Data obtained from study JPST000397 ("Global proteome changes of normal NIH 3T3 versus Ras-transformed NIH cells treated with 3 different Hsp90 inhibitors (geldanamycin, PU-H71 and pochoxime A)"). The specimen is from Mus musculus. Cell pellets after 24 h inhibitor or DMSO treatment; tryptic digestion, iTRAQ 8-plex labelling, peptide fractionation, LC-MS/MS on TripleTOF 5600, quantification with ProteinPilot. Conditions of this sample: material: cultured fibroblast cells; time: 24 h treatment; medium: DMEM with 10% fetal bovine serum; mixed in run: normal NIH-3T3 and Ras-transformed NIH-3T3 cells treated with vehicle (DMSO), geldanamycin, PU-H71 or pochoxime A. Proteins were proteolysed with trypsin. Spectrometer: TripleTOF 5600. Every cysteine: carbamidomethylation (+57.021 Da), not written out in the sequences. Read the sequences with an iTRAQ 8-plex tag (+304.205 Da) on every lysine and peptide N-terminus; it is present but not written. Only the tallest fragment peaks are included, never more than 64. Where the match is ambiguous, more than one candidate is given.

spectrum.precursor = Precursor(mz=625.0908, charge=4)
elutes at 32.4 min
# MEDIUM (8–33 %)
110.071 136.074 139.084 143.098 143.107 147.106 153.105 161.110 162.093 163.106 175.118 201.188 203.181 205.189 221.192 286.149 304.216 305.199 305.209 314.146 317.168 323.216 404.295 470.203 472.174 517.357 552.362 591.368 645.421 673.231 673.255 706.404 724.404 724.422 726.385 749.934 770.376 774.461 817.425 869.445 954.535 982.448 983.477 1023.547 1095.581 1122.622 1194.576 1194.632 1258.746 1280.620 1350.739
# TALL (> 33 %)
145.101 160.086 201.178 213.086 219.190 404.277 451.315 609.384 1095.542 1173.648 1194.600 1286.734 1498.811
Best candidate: VIQEGRGELPDFQDGTK (prob. 0.99)
PTMs: only the fixed ones | Elemental formula: C95[13C]14H177N29[15N]2O35 | Precursor mass error: -3.7 ppm | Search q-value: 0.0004 | Source protein: AH receptor-interacting protein (Aip, O08915) | Residues: 17-33 | Taxon: Mus musculus | Measured neutral mass: 2496.334 Da
Matched peaks: 1498.811 is b11 | 1173.648 is b8 | 451.315 is y1 | 404.277 is b1 | 609.384 is y3 | 1286.734 is b9 | 1194.600 is y8-17 | 305.209 is whole tag | 552.362 is y2 | 517.357 is b2 | 591.368 is y3-18 | 706.404 is y4-18 | 305.199 is y3^2+ | 774.461 is b4 | 645.421 is b3